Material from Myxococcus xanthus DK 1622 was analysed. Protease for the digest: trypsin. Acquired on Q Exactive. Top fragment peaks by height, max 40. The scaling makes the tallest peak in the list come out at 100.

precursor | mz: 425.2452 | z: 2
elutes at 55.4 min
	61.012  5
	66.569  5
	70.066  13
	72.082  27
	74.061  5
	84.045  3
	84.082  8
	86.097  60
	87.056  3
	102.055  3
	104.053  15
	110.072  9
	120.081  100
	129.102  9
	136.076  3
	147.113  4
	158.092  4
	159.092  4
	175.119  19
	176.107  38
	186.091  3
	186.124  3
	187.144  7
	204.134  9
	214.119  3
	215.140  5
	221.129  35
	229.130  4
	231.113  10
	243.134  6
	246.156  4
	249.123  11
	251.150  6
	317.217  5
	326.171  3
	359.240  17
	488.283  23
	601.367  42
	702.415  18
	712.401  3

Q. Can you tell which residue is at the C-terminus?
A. R, arginine.

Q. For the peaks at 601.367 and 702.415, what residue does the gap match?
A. The residue mass of threonine (T) is 101.048, which matches the gap of 101.048.

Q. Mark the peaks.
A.
immonium T	74.061
immonium E-H2O	84.045
immonium L/I	86.097
immonium E	102.055
immonium F	120.081
y1-NH3	158.092
y1	175.119
internal TL-CO	187.144
internal TL	215.140
a2	221.129
y2-NH3	229.130
b2-H2O	231.113
internal LE	243.134
y2	246.156
b2	249.123
y3	359.240
y4	488.283
y5	601.367
y6	702.415

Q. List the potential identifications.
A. FTLELAR, firm

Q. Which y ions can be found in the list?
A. y1, y2, y3, y4, y5 and y6.

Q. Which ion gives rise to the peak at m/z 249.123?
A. The signal at m/z 249.123 corresponds to b2, namely the first 2 residues (FT), charge 1+.

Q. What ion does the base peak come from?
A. Peak m/z 120.081 -> immonium F: the immonium ion of phenylalanine.